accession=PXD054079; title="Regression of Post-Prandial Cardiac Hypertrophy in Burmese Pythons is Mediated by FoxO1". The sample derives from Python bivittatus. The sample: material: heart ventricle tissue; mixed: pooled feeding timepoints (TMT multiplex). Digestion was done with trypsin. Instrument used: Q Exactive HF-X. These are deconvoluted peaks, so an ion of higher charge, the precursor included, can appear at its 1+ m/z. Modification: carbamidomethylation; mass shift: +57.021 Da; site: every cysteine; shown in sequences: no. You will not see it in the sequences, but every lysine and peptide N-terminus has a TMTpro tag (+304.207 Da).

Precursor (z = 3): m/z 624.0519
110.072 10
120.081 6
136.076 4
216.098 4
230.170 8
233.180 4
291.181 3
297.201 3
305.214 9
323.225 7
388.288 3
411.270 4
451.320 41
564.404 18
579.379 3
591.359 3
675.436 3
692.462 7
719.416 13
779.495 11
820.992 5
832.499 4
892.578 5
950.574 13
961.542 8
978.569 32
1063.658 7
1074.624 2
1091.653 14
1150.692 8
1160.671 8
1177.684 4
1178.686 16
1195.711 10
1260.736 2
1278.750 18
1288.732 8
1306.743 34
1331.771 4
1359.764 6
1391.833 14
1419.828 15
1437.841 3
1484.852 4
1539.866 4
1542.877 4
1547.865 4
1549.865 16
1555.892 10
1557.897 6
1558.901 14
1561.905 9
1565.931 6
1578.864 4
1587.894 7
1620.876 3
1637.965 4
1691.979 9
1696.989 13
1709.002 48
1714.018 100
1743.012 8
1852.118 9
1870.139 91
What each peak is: 451.320 is y_1 +K, 564.404 is y_2 +I, 692.462 is y_3 +Q, 779.495 is y_4 +S, 892.578 is y_5 +L, 978.569 is b_5, 1091.653 is b_6 +L, 1178.686 is b_7 +S, 1306.743 is b_8 +Q, 1419.828 is b_9 +I, 675.436 is y_3-NH3, 1391.833 is y_9-H2O, 591.359 is b_2-NH3, 719.416 is b_3-NH3, 832.499 is b_4-NH3, 961.542 is b_5-NH3, 1074.624 is b_6-NH3, 1160.671 is b_7-H2O, 1288.732 is b_8-H2O, 950.574 is a_5, 1063.658 is a_6, 1150.692 is a_7, 1278.750 is a_8, 1870.139 is p, 120.081 is immonium F, 305.214 is cleaved tag
Sequences that fit:
  RFQLELSQIK, probability 99%
Modifications: only the fixed ones
Formula: C73[13C]14H146N18[15N]4O22
Monoisotopic mass: 1869.1333 Da
Explained intensity: 52%
Protein: Myosin heavy chain, cardiac muscle isoform isoform X3 (LOC103050634, A0A9F2QWV4)
Location: 1650-1659
Species: Python bivittatus
Measured neutral mass: 1869.134 Da
Residues whose order the peaks leave open: R1-E5